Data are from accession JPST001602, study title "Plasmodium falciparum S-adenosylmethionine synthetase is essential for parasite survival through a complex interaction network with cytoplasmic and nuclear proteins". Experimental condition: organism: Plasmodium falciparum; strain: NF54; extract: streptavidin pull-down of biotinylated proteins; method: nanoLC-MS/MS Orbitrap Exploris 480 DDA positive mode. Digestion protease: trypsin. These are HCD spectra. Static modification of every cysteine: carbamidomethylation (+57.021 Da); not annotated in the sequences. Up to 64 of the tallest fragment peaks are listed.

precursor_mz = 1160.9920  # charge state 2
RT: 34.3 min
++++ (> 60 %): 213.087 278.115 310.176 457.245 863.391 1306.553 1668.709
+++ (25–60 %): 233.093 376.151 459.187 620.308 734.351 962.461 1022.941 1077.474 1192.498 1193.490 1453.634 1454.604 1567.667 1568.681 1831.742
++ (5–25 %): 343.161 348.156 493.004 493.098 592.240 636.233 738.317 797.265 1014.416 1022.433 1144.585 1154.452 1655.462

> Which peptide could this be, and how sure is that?
YNPDYTNFNDDVENYFYK
Conf.: 99%
Runners-up: none

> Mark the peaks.
213.087,internal PD
278.115,b2
1668.709,y13
457.245,y3
310.176,y2
863.391,y6
1306.553,y10
376.151,internal PDY
1568.681,y12 isotope
1567.667,y12
734.351,y5
620.308,y4
1022.941,y16^2+ isotope
1453.634,y11
962.461,y7
636.233,b5-17
1022.433,y16^2+
343.161,internal VEN

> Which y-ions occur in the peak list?
y2, y3, y4, y5, y6, y7, y10, y11, y12, y13 and y16.

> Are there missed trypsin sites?
Zero missed sites.